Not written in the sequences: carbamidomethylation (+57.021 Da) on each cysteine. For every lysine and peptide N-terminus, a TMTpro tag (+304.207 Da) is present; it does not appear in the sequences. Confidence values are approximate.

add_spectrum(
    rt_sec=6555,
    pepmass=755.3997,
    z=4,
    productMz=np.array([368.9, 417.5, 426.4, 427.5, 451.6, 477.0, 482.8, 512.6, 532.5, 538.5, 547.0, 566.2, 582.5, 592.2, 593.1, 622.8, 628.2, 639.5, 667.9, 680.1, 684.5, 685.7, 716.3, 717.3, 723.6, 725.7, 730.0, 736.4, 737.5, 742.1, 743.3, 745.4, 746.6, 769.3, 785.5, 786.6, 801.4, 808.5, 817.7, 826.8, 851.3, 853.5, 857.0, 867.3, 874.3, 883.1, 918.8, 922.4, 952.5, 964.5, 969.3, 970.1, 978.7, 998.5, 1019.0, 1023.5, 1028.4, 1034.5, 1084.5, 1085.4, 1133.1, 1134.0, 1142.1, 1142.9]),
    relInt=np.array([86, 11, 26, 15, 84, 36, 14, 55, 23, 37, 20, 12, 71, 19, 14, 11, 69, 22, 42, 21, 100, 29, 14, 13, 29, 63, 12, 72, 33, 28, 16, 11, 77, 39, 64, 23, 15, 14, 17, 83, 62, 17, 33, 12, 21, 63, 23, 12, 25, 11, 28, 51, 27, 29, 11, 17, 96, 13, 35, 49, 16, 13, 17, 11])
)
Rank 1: ALFCGVACALDSDGTLVLDPTSK, 99%
PTMs: only the fixed ones
Theoretical neutral mass: 3017.5699 Da
Intensity explained: 55%
Bond coverage: 17 of 22
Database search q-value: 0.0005
Species: Homo sapiens
Measured neutral mass: 3017.570 Da
Stretches of unproven order: A1-G5, G14-T15
Explained peaks: 368.9 y4 2+; 426.4 y5 2+; 451.6 y1; 482.8 y6 2+; 532.5 y7 2+; 538.5 y2; 639.5 y3; 667.9 y10 2+; 725.7 y11 2+; 736.4 y4; 737.5 y4 isotope; 742.1 b11 2+; 769.3 y12 2+; 785.5 b12 2+; 826.8 y13 2+; 851.3 y5; 853.5 b5; 883.1 y14 2+; 918.8 y15 2+; 922.4 b15 2+; 952.5 b6; 964.5 y6; 978.7 b16 2+; 998.5 y16 2+; 1023.5 b7; 1028.4 b17 2+; 1084.5 b18 2+; 1133.1 b19-H2O 2+; 1142.1 b19 2+

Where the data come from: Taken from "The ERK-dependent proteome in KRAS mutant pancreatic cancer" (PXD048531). Species sampled: Homo sapiens. Recorded for this sample: material: cultured cells; health: pancreatic ductal adenocarcinoma (KRAS mutant); extract: total peptides (global proteome); multiplexed conditions: SCH772984 1 uM vs vehicle (DMSO), 1 h and 24 h; fraction: 15. The digest was prepared with trypsin. The peptide ions were fragmented by CID; the mass spectrometer was Orbitrap Fusion Lumos. Fragment tolerance: 0.5 m/z.